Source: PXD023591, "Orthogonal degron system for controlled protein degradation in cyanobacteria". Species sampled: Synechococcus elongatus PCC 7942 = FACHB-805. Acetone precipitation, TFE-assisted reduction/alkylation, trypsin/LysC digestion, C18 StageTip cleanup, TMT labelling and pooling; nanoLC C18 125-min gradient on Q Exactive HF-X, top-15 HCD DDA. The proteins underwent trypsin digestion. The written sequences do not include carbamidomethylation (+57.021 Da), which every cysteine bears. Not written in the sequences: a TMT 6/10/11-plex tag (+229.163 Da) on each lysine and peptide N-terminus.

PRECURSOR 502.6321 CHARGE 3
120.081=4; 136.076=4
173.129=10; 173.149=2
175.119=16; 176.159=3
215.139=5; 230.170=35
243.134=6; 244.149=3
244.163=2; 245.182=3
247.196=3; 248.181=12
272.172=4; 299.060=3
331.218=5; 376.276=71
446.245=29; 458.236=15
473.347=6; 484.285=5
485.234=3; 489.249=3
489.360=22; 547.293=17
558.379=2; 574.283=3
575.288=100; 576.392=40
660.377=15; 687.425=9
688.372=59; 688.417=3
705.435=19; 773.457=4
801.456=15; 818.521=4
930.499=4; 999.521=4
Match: TDEILESLK
Probability correct: 99%
Modifications: only the fixed ones
Formula: C61[13C]8H118N12[15N]2O22
Explained intensity: 82%
Protein match: Large ribosomal subunit protein bL12 (rplL, Q31QK6)
Location: 5-13
Taxon: Synechococcus elongatus
Residues the ladder does not order: none
What each peak is: 575.288 (b3) | 376.276 (y1) | 688.372 (b4) | 576.392 (y3) | 230.170 (tag ion) | 446.245 (b2) | 489.360 (y2) | 705.435 (y4) | 547.293 (a3) | 660.377 (a4) | 801.456 (b5) | 687.425 (y4-H2O) | 243.134 (EI internal) | 215.139 (EI-CO internal) | 331.218 (b1) | 999.521 (b7-H2O) | 930.499 (b6) | 818.521 (y5) | 773.457 (a5) | 245.182 (y2^2+) | 558.379 (y3-H2O)